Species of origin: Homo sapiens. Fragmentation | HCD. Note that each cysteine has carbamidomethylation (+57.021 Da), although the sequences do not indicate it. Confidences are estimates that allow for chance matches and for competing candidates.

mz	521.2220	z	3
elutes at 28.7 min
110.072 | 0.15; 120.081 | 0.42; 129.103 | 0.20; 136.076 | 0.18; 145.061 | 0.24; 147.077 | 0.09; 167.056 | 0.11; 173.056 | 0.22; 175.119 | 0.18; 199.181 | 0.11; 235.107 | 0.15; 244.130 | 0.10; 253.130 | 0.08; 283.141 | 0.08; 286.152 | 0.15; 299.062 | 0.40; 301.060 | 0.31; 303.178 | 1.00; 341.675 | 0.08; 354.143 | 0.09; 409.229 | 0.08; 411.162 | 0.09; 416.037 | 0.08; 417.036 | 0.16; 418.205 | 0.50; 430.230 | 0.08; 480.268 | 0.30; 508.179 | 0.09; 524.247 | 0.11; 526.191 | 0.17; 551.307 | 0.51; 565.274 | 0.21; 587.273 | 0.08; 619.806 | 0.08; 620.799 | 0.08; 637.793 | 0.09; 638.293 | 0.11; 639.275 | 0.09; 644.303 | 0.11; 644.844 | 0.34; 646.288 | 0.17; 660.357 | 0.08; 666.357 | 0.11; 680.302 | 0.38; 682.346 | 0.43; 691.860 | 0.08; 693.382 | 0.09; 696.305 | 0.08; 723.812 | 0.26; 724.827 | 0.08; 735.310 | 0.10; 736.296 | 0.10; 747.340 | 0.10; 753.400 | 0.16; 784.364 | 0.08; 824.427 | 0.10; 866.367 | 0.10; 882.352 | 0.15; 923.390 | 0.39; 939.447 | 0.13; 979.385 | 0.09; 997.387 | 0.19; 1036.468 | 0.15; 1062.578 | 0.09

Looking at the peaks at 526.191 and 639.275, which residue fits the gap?
The residue matching the gap of 113.084 is leucine or isoleucine (L/I), residue mass 113.084.

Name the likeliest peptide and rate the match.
{"N(deam)GDTHLGGEDFDQR": 0.99}

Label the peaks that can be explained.
110.072  immonium H
120.081  immonium F
145.061  a2
173.056  b2
175.119  y1
283.141  y4++
286.152  y2-NH3
303.178  y2
354.143  int. DTH
411.162  int. GDTH
418.205  y3
508.179  b5-H2O
526.191  b5
565.274  y4
587.273  y10++
637.793  y11++
638.293  y11++ isotope
639.275  b6
680.302  y5
723.812  y13++
735.310  b8-H2O
736.296  b8-NH3
866.367  y7
923.390  y8
979.385  b10-H2O
997.387  b10
1036.468  y9

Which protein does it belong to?
Endoplasmic reticulum chaperone BiP (HSPA5, P11021), residues 248 to 261.

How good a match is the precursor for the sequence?
The mass error is +0.1 ppm, as the calculated m/z is 521.2220.

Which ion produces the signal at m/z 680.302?
m/z 680.302: y5, the last 5 residues (DFDQR), charge 1+.